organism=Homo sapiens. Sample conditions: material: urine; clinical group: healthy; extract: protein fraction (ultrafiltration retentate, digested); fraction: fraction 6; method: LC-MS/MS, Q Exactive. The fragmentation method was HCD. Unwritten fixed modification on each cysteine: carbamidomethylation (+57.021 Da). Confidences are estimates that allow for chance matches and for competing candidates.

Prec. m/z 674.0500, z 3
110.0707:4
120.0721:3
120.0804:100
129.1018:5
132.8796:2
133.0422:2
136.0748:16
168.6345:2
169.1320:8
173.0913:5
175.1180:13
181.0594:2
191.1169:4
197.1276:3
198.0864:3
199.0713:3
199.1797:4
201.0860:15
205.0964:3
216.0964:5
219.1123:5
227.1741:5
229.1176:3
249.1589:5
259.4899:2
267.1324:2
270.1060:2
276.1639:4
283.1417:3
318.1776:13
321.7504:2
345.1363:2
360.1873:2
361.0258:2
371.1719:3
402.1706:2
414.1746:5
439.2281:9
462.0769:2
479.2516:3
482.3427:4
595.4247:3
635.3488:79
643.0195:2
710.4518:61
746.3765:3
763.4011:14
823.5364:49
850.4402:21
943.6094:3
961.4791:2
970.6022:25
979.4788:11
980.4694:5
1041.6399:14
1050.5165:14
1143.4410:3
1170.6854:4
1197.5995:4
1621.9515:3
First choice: RLLVLDLFAESQPVYTR (prob. 0.90)
Formula: C93H150N24O26; Theoretical neutral mass: 2019.1153 Da; Share of listed intensity explained: 86%; Bonds covered: 12 of 16; Species: Homo sapiens; Neutral mass: 2019.128 Da; Order not fixed by the main ion series: R1-V4, P13-V14
Fragment ions:
120.0804 → immonium F
136.0748 → immonium Y
169.1320 → int(PV-CO)
173.0913 → int(AE-CO)
175.1180 → y1
191.1169 → int(FA-CO)
197.1276 → int(PV)
198.0864 → int(SQ-H2O)
199.1797 → int(LL-CO)
201.0860 → int(AE)
216.0964 → int(SQ)
219.1123 → int(FA)
227.1741 → int(LL)
229.1176 → int(LD)
276.1639 → y2
318.1776 → y5++
345.1363 → int(ESQ)
360.1873 → int(PVY)
439.2281 → y3
482.3427 → b4
595.4247 → b5
635.3488 → y5
710.4518 → b6
746.3765 → y6-NH3
763.4011 → y6
823.5364 → b7
850.4402 → y7
970.6022 → b8
979.4788 → y8
1041.6399 → b9
1050.5165 → y9
1170.6854 → b10